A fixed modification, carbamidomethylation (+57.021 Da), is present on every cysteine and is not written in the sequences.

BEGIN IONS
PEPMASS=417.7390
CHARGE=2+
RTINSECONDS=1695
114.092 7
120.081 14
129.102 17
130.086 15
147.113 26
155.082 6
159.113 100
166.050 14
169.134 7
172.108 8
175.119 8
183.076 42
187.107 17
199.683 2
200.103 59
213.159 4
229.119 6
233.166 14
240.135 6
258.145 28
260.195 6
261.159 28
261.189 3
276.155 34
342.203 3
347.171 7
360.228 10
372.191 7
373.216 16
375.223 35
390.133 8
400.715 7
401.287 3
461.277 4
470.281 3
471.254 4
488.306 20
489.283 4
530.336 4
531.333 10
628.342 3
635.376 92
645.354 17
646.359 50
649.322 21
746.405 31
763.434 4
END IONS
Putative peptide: AQFLVEK, probability 0.99
PTMs: none | Molecular formula: C39H63N9O11 | Mass error: -1.5 ppm | Intensity explained: 62% | Species: Homo sapiens | Observed mass: 833.463 Da | Order not fixed by the main ion series: none
Ion assignments:
120.081 → imm F
129.102 → y1-H2O
130.086 → y1-NH3
147.113 → y1
172.108 → a2
183.076 → b2-NH3
200.103 → b2
213.159 → int(LV)
229.119 → int(VE)
233.166 → int(FL-CO)
258.145 → y2-H2O
261.159 → int(FL)
276.155 → y2
342.203 → int(LVE)
347.171 → b3
360.228 → int(FLV)
373.216 → y6-H2O++
375.223 → y3
488.306 → y4
635.376 → y5
746.405 → y6-NH3
763.434 → y6

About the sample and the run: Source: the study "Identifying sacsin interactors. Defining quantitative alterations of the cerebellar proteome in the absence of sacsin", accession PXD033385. Species in the dataset: Homo sapiens and Mus musculus. Sample conditions: strain: C57BL/6; material: cerebellum; genotype: wild type; extract: whole tissue lysate (8 M urea); method: Orbitrap Exploris 480. Protease for the digest: trypsin. Tandem mass spectra were obtained by HCD.